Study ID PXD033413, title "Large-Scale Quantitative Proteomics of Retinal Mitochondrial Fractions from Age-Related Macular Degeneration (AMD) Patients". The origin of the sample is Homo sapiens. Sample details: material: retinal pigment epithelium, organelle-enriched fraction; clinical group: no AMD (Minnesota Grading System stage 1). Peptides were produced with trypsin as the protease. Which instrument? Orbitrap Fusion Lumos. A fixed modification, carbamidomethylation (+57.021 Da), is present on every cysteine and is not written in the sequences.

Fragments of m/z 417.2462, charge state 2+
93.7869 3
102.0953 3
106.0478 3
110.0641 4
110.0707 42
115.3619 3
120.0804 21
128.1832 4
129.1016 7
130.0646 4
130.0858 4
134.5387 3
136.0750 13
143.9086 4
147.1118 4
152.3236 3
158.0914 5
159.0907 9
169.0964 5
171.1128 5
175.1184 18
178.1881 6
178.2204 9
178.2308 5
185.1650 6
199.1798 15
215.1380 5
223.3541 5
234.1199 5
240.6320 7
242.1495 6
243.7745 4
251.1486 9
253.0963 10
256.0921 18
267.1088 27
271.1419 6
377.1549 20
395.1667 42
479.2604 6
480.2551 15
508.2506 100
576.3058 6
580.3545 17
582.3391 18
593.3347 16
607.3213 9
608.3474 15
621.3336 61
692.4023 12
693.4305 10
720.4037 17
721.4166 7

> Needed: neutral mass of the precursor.
First m/z − 1.00728, then × 2: 832.478 Da.

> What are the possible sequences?
  LVLGEFR, highly likely, 95%

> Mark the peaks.
m/z 508.2506: y4
m/z 621.3336: y5
m/z 120.0804: imm F
m/z 175.1184: y1
m/z 720.4037: y6
m/z 185.1650: a2
m/z 158.0914: y1-NH3

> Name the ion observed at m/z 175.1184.
Peak m/z 175.1184 -> y1: the last residue (R), charge 1+.

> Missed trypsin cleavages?
Count: 0.